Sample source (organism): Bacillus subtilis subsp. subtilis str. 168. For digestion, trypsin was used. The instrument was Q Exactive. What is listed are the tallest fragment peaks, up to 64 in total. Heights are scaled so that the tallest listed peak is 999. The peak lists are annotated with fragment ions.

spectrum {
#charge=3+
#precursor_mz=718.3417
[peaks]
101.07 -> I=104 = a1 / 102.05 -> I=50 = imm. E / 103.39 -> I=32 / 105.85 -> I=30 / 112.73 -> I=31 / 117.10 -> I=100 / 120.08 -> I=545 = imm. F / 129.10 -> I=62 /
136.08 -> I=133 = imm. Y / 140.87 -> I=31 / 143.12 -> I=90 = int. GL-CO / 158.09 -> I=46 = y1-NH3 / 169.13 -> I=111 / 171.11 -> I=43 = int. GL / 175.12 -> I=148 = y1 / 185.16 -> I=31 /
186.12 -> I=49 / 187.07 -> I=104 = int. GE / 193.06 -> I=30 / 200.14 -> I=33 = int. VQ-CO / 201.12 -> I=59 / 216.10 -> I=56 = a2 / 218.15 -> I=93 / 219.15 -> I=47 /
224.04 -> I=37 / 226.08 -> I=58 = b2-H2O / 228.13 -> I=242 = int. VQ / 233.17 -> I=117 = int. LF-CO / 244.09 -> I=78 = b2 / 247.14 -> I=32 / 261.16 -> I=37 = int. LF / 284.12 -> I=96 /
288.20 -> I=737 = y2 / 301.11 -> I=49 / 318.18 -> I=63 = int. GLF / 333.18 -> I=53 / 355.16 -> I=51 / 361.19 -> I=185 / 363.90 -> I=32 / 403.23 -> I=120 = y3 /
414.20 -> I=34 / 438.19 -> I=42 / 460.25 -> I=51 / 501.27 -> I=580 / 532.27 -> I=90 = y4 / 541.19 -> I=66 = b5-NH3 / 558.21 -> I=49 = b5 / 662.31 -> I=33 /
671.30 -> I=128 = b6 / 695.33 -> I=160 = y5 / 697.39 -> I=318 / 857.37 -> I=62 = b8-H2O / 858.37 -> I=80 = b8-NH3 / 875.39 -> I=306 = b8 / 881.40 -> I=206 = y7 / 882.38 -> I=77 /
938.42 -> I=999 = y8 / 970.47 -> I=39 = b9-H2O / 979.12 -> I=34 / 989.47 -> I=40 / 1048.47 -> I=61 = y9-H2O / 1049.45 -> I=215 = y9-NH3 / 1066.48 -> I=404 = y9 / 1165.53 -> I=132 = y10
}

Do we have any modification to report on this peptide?
None.

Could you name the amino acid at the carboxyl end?
Arginine (R)

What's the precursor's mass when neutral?
It is 2152.003 Da, since (m/z − 1.00728) × 3 gives that value.

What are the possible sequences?
QDEQGLFGIVQGGEYEDLR - 99%